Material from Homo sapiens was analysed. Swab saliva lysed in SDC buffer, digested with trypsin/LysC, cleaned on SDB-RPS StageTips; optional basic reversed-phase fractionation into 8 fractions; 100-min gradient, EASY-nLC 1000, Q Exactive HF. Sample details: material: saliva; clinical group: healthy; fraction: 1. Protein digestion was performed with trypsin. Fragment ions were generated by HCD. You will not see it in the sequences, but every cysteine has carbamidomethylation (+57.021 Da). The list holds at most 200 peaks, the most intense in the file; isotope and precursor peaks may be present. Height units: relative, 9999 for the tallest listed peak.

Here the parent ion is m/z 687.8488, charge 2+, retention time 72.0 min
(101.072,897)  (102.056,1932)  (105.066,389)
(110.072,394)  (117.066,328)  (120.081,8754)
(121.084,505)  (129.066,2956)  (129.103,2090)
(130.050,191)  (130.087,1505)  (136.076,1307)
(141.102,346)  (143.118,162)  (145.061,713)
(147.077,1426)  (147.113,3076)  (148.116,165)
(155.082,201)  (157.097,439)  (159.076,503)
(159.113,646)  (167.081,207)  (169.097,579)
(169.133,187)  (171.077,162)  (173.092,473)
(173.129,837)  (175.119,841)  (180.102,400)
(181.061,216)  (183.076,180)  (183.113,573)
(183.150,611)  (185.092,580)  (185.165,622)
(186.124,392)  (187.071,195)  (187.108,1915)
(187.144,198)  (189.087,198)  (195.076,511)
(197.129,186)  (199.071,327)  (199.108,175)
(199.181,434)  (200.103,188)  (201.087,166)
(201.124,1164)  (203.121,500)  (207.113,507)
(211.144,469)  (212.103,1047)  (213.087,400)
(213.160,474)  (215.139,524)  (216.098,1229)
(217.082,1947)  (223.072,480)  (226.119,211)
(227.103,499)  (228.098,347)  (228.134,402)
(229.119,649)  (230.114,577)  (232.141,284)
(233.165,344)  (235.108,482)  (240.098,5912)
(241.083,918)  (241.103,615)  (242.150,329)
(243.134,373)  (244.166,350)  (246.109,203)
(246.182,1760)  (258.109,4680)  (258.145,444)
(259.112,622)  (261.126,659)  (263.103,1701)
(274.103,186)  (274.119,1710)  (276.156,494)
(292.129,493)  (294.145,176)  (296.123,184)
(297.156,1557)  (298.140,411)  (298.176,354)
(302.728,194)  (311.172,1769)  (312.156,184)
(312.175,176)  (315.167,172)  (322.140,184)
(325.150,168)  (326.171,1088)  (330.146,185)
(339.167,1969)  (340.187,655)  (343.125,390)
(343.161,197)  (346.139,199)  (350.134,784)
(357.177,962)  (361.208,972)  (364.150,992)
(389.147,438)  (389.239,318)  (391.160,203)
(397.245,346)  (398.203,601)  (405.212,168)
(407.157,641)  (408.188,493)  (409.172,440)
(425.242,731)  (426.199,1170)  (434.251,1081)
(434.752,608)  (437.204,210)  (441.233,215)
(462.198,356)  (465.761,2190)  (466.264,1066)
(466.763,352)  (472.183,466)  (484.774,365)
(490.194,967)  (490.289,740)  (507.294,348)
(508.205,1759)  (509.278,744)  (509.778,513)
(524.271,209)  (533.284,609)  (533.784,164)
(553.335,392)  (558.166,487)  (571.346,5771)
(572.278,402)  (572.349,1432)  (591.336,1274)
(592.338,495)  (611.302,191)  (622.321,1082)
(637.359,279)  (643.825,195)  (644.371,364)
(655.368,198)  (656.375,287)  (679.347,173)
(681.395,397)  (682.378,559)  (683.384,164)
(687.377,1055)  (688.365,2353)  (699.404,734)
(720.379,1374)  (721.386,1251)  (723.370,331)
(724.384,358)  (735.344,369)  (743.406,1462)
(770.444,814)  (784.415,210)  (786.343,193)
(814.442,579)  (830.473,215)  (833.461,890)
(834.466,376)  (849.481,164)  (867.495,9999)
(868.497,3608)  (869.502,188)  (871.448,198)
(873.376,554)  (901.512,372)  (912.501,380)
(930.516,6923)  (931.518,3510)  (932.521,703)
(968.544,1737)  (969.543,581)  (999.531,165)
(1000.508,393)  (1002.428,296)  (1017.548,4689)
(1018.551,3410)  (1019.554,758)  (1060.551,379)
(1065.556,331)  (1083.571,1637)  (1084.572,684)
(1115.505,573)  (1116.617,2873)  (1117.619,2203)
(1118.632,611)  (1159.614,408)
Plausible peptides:
#1 EQVSPLETTLEK picked at isotope +1 | 0.90
Modifications: none
Explained intensity: 38%
Bonds covered: 10 of 11
Precursor neutral mass: 1373.683 Da (M+1 peak)
Explained peaks: 930.516 is y8; 240.098 is b2-H2O; 1017.548 is y9; 258.109 is b2; 931.518 is y8 13C; 1018.551 is y9 13C; 147.113 is y1; 1116.617 is y10; 1117.619 is y10 13C; 465.761 is y8 2+; 129.103 is y1-H2O; 339.167 is b3-H2O; 102.056 is a1; 297.156 is internal QVS-H2O; 130.087 is y1-NH3; 720.379 is y6; 591.336 is y5; 721.386 is y6 13C; 426.199 is b4-H2O; 466.264 is y8 2+ 13C; 357.177 is b3; 241.083 is b2-NH3; 101.072 is imm(Q); 833.461 is y7; 1019.554 is y9 13C2; 509.278 is y9 2+; 490.289 is y4; 932.521 is y8 13C2; 340.187 is internal PLE; 259.112 is b2 13C; 241.103 is b2-H2O 13C; 1118.632 is y10 13C2; 230.114 is a2; 509.778 is y9 2+ 13C; 592.338 is y5 13C; 276.156 is y2; 258.145 is y2-H2O; 912.501 is y8-H2O; 834.466 is y7 13C; 298.176 is internal SPL; 466.763 is y8 2+ 13C2; 397.245 is internal VSPL; 389.239 is y3; 656.375 is internal PLETTL 13C; 441.233 is internal PLET; 655.368 is internal PLETTL; 315.167 is internal QVS; 999.531 is y9-H2O; 148.116 is y1 13C